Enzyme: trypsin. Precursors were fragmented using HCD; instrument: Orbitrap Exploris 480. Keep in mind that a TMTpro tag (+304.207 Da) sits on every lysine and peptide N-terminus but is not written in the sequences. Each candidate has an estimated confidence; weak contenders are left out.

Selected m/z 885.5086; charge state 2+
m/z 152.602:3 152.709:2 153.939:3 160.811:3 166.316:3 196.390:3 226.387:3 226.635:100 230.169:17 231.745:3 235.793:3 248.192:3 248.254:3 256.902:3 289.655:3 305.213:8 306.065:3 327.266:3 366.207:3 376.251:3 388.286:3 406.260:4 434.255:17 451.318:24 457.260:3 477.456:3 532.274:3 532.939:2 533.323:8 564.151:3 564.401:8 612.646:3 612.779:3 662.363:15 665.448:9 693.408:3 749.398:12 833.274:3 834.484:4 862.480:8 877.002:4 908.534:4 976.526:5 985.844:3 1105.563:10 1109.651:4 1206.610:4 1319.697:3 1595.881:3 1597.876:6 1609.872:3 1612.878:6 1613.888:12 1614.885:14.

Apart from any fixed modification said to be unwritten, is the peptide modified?
No reportable modification.

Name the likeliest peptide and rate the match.
EVESLNETLK
Match probability: 0.99
Other contenders: none found

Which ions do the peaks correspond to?
451.318 is y(1), 434.255 is b(1), 662.363 is b(3), 749.398 is b(4), 1105.563 is b(7), 665.448 is y(3), 862.480 is b(5), 533.323 is b(2), 564.401 is y(2), 305.213 is intact tag, 976.526 is b(6), 406.260 is a(1), 908.534 is y(5), 1206.610 is b(8), 834.484 is a(5), 1319.697 is b(9)

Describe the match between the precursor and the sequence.
The m/z should be 885.5107 in theory, so the error is -2.3 ppm.

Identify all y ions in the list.
y1, y2, y3 and y5.

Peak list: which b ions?
b1, b2, b3, b4, b5, b6, b7, b8 and b9.